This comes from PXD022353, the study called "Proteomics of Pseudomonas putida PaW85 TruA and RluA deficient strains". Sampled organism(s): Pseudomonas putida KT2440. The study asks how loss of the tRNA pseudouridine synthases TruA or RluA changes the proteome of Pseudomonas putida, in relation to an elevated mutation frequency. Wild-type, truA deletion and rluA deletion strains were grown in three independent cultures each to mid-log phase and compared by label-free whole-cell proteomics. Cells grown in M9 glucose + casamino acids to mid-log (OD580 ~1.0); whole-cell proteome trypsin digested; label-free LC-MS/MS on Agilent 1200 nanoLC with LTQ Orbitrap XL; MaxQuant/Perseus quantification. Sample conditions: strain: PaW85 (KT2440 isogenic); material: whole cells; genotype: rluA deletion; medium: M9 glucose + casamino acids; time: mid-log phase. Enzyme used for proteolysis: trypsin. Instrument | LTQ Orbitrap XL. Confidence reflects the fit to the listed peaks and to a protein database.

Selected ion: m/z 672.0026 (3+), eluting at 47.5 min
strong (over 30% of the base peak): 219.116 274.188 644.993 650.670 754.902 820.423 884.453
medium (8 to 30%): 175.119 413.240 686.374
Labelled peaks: 175.119 is y1 | 219.116 is a2 | 274.188 is y2 | 650.670 is prec-CH4SO^3 | 686.374 is y11^2 | 754.902 is y12^2 | 820.423 is y13^2 | 884.453 is y14^2
Peptide: M[+15.9949]VQMHANQREEIKEVR [good, 90%]
Molecular formula: C82H140N28O27S2
Theoretical neutral mass: 2012.9884 Da
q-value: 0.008
Protein: Elongation factor G 1 (fusA, Q88QN8)
Protein positions: 372-387
Organism: Pseudomonas putida